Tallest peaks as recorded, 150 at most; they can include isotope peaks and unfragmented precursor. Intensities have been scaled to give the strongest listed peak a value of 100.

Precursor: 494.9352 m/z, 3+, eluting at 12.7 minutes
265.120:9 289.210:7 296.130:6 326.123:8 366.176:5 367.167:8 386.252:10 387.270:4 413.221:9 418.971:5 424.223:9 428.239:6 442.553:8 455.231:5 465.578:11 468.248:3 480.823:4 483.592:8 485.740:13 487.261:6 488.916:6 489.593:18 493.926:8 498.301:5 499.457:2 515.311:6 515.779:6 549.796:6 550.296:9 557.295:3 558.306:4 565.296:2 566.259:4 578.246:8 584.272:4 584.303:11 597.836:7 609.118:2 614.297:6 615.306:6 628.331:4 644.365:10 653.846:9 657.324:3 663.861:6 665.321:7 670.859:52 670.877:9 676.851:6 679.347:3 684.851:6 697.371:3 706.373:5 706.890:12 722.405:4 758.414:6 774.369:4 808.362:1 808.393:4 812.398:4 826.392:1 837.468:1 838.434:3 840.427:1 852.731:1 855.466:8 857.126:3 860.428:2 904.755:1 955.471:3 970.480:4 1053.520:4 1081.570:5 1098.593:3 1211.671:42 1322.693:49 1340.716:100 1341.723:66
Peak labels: 387.27 y_3 +VLR, 644.37 y_5 +EQ, 758.41 y_6 +N, 855.47 y_7 +P, 428.24 y_7++, 970.48 y_8 +D, 1098.59 y_9 +K, 549.80 y_9++, 1211.67 y_10 +L, 1340.72 y_11 +E, 670.86 y_11++, 706.37 y_12++ +A, 628.33 b_6, 498.30 y_4-NH3, 837.47 y_7-H2O, 838.43 y_7-NH3, 1081.57 y_9-NH3, 1322.69 y_11-H2O, 697.37 y_12-H2O++, 1341.72 y_11 isotope
Shortlist:
* AAELKDPNEQVLR [99%]
Modifications: none | Elemental formula: C63H107N19O22 | Monoisotopic mass: 1481.7838 Da | Error: -0.0 ppm | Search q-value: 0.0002 | Order taken from the database: E9-Q10, V11-R13

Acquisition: This sample is of Nicotiana benthamiana origin. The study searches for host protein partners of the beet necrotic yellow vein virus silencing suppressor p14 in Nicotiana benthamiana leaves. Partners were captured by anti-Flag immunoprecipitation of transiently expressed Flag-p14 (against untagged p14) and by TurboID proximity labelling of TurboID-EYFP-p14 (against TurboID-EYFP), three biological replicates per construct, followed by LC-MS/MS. Experimental condition: material: leaf; treatment: TurboID-EYFP-p14 (bait); extract: streptavidin enrichment of biotinylated proteins; dose: 200 µM biotin; time: 40 h post-infiltration plus 6 h biotin; method: timsTOF Pro 2, DDA. Proteolytic enzyme: trypsin.